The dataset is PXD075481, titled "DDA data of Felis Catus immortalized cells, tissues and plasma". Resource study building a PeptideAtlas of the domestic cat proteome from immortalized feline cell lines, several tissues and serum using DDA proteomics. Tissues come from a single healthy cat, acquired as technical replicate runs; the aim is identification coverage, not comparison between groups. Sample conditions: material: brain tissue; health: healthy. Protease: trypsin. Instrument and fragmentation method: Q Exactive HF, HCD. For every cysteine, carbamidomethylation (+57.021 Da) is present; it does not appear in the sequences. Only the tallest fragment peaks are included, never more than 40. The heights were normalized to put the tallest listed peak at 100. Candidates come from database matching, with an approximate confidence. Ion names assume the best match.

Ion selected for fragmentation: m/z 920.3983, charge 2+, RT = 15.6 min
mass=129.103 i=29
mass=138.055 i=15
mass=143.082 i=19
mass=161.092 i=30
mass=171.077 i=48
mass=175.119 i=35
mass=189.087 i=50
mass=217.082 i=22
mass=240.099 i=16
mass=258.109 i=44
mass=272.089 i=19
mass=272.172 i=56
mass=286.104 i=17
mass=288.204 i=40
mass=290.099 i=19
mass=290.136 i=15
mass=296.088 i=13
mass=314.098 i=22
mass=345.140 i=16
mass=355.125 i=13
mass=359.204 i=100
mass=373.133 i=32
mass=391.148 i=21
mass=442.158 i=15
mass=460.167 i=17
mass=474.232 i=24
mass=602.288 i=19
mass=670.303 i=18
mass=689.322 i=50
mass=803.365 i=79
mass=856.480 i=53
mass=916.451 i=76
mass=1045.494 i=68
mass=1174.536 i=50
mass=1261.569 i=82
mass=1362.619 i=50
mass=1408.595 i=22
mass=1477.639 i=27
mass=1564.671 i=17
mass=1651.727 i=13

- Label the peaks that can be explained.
  - 175.12: y1
- 272.17: y2
- 359.20: y3
- 474.23: y4
- 602.29: y5
- 689.32: y6
- 803.37: y7
- 916.45: y8
- 1045.49: y9
- 1174.54: y10
- 1261.57: y11
- 1362.62: y12
- 1477.64: y13
- 1564.67: y14
- 189.09: b2
- 171.08: b2-H2O
- 258.11: b3-H2O
- 345.14: b4-H2O
- 460.17: b5-H2O
- 161.09: a2
- 217.08: internal DT
- 272.09: internal SSD-H2O
- 290.10: internal SSD
- 391.15: internal TSSD

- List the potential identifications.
  1. STSSDTSEELNSQDSPR, 0.99

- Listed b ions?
  b2.

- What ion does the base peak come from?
  The peak at m/z 359.204 is y3: the last 3 residues (SPR), charge 1+.

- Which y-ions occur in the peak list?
  y1, y2, y3, y4, y5, y6, y7, y8, y9, y10, y11, y12, y13 and y14.